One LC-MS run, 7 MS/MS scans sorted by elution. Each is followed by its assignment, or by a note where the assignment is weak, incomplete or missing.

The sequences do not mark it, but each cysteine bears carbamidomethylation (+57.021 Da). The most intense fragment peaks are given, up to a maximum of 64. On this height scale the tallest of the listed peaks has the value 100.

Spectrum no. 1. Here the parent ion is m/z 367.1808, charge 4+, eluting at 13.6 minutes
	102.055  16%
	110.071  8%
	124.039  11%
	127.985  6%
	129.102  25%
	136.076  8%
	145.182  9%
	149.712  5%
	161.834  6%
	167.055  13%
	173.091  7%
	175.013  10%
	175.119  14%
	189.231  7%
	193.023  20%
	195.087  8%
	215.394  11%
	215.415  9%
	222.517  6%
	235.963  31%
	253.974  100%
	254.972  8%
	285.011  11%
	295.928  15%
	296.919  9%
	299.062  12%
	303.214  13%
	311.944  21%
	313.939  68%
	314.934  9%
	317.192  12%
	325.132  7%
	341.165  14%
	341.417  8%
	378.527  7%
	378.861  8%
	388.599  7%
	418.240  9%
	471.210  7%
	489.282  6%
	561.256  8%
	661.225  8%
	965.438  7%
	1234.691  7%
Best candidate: unassigned
Precursor neutral mass: 1464.694 Da

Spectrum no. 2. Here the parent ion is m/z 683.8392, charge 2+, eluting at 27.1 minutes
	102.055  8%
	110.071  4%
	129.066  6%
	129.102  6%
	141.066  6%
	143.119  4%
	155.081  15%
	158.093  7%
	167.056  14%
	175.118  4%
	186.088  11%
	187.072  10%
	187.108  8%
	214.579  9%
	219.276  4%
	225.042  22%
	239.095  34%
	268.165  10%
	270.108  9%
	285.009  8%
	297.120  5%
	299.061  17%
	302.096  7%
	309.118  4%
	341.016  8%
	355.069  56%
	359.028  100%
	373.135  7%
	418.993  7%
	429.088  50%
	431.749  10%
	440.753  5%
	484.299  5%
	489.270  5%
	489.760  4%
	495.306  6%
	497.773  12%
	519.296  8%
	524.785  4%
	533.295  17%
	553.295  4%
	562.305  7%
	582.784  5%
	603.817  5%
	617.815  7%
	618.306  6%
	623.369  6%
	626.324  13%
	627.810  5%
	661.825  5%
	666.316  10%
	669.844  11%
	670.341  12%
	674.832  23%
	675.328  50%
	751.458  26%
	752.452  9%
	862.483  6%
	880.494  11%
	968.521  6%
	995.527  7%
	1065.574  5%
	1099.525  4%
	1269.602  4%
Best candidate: no reliable match
Precursor neutral mass: 1365.664 Da

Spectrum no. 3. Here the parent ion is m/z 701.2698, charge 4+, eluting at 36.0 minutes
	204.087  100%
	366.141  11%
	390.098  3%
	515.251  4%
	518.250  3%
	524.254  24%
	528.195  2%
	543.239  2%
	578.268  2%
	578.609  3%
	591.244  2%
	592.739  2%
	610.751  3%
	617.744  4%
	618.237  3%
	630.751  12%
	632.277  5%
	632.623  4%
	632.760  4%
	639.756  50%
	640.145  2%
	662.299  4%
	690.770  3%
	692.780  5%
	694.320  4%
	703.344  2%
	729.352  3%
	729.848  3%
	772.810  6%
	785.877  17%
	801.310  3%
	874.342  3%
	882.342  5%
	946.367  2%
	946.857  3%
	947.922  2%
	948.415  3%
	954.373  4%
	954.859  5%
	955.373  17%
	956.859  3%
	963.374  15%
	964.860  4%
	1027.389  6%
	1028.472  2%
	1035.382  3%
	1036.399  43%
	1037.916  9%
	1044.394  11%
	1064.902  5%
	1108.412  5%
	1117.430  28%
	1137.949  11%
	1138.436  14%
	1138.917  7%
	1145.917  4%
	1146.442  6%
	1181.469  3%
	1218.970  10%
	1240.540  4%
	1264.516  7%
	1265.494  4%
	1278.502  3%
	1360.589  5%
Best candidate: unassigned
Precursor neutral mass: 2801.050 Da

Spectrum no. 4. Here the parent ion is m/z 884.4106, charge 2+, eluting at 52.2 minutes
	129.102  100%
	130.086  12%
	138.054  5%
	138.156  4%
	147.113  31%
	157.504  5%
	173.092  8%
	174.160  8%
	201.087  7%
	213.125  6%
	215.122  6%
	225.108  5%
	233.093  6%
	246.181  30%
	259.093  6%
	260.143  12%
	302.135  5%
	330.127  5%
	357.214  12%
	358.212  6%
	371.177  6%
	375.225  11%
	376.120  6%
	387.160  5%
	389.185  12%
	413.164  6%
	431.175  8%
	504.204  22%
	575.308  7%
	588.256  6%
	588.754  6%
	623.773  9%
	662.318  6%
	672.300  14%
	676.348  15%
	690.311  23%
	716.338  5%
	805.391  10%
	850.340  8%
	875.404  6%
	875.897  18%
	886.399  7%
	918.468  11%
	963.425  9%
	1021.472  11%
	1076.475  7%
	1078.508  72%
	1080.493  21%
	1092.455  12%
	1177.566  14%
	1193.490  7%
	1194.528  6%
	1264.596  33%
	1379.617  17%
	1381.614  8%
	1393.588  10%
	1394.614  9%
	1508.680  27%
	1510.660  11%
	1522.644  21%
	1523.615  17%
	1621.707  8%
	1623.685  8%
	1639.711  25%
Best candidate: KDIFGDMVCAGNAQGGK, 60%
Precursor neutral mass: 1766.807 Da
Ion assignments: {"y1-H2O": 129.102, "y1-NH3": 130.086, "y1": 147.113, "b3": 357.214, "b11-H2O^2": 588.754, "y13-H2O^2": 623.773, "b13^2": 690.311, "precursor-H2O^2": 875.404, "precursor-NH3^2": 875.897, "b11": 1194.528, "b13": 1379.617, "y14-H2O": 1393.588, "b16": 1621.707, "y16": 1639.711}

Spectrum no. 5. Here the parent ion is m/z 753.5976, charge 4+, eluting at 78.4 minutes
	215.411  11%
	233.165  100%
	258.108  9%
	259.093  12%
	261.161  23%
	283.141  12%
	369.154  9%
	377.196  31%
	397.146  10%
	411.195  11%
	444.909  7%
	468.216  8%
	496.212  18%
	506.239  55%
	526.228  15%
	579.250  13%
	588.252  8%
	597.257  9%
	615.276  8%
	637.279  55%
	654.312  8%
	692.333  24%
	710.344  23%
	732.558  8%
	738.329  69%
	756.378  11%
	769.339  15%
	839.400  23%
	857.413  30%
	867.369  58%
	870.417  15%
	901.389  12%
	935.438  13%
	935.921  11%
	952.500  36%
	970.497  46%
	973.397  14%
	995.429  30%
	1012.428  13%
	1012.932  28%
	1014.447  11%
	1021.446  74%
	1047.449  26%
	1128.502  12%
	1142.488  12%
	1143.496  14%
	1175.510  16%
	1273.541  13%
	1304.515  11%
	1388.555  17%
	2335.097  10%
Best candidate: unknown
Precursor neutral mass: 3010.361 Da

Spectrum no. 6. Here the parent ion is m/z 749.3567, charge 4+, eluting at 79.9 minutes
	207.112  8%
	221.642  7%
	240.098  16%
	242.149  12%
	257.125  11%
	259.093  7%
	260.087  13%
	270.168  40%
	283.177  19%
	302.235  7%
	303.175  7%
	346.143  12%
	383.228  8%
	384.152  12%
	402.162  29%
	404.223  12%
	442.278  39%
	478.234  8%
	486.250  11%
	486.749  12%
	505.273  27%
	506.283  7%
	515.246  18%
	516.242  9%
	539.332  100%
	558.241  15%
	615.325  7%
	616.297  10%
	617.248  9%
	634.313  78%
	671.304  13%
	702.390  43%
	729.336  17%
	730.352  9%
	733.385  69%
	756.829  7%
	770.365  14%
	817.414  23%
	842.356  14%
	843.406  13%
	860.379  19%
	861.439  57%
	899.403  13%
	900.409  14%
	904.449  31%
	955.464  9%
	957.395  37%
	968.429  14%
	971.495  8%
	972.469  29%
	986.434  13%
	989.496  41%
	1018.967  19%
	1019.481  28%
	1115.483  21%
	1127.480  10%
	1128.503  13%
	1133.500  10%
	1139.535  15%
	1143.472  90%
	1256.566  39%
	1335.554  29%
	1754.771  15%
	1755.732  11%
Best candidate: not identified
Precursor neutral mass: 2993.398 Da
Seems to contain ions of: SGDAAIVDMVPGKPMCVESFSDYPPLGR, 4+, precursor 749.60. Ions: b3 260.087, b5 402.162, y4 442.278, b6 515.246, y5 539.332, y6 702.390, b9 860.379, y8 904.449

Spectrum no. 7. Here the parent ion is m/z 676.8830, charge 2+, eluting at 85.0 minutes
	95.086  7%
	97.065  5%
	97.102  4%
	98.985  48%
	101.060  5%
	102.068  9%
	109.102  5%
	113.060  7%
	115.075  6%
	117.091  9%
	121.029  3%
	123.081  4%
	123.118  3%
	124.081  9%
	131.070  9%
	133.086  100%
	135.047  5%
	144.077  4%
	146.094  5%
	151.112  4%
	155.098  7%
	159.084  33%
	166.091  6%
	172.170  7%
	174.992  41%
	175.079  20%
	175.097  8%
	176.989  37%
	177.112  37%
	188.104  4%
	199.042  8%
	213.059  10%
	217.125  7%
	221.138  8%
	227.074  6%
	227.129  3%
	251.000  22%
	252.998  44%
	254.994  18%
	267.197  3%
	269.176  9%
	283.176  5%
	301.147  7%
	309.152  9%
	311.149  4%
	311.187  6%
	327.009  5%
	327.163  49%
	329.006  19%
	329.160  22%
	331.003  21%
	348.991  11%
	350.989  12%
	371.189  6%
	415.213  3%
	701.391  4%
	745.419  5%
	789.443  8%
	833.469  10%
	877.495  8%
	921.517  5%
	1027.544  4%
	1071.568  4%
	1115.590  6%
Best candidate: no reliable match
Precursor neutral mass: 1351.751 Da

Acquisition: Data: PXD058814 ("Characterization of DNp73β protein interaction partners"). Species: Homo sapiens. Co-IP eluted from Sepharose beads in SDS/DTT; reduction, alkylation, SP3 bead clean-up and overnight trypsin digestion; peptides separated on Ultimate 3000 nanoLC and analysed by data-dependent acquisition on Q Exactive instruments. Experimental condition: strain: Saos-2; material: cells; extract: co-immunoprecipitate. Protein cleavage by trypsin. The instrument in this experiment was Q Exactive HF; ions were fragmented by HCD.